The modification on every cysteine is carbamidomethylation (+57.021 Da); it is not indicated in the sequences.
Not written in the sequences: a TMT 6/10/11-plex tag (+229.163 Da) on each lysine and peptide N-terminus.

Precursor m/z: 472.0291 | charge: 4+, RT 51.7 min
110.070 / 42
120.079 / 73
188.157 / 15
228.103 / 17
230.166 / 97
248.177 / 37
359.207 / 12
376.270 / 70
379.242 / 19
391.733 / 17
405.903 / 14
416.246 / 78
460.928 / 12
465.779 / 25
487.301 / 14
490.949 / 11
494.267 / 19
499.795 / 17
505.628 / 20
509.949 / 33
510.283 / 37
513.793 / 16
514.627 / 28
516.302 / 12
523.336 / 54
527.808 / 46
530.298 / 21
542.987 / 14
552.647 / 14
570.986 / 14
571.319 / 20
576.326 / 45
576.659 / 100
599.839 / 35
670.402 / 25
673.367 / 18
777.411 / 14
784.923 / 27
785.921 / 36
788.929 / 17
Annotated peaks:
y1 +K: 376.270
y2 +F: 523.336
y3 +F: 670.402
y6++ +VER: 527.808
b1 +E: 359.207
b3++ +KD: 416.246
b4++ +V: 465.779
b5++ +E: 530.298
b6+++ +R: 405.903
b6-NH3++: 599.839
b7-NH3++: 673.367
imm F: 120.079
tag ion: 230.166
Candidates, best first:
#1 EKDVERFFK (confident, 99%)
Modified residues: only the fixed ones; Monoisotopic mass: 1884.1078 Da; Error: -10.8 ppm; Residues the ladder does not order: K2-D3

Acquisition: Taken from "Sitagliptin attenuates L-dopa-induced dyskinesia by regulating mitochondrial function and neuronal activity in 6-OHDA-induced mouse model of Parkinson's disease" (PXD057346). Sample species: Mus musculus. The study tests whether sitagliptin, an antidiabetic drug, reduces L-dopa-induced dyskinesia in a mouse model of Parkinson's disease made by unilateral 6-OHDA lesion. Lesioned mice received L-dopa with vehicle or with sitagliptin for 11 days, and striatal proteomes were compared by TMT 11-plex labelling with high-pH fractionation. Conditions of this sample: run type: fraction series; material: striatum; mixed conditions: vehicle + L-dopa and sitagliptin + L-dopa; fraction: fraction 09. The proteins underwent trypsin digestion. Acquisition: HCD on Orbitrap Exploris 240.